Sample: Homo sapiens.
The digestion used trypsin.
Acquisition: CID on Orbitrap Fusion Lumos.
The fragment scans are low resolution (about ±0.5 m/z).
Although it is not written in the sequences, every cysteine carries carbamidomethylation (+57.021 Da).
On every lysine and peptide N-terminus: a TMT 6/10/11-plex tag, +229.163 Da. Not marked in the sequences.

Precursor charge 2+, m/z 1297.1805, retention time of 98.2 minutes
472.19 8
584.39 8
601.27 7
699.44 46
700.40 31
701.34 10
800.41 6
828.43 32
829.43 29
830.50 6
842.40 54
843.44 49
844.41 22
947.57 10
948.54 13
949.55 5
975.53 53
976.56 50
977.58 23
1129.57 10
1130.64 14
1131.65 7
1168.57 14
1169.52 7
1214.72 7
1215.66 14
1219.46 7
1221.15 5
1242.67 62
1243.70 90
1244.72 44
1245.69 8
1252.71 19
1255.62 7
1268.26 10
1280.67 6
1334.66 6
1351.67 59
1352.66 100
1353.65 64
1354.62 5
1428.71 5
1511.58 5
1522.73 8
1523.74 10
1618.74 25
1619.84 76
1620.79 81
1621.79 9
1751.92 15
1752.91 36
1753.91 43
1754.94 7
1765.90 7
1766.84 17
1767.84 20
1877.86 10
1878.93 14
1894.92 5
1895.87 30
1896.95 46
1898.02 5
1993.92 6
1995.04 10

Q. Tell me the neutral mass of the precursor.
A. 2592.346 Da, found by subtracting 1.00728 from the m/z and multiplying the difference by 2.

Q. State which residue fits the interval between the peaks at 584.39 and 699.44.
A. The residue mass of aspartate (D) is 115.03, which matches the gap of 115.05.

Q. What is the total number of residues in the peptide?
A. Residues: 21.

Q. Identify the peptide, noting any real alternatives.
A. LLQDEFPGIPSPLDAAVECHR
ID confidence: 99%

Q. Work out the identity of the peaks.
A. b13-NH3 isotope = 1620.79; b13-NH3 = 1619.84; b9 = 1242.67; y12 = 1351.67; y7 = 842.40; b6 = 975.53; b4 = 699.44; b5 = 828.43; y15 = 1618.74; b14 = 1751.92; y17-NH3 isotope = 1878.93; a6 = 947.57; b8 = 1129.57; b12 = 1523.74; y17-NH3 = 1877.86; b3 = 584.39; y3 = 472.19; a9 = 1214.72; y16 = 1765.90; y4 = 601.27; a5 = 800.41; y12-NH3 = 1334.66; y17 = 1894.92

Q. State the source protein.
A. Hemopexin (HPX, P02790), residues 131 to 151.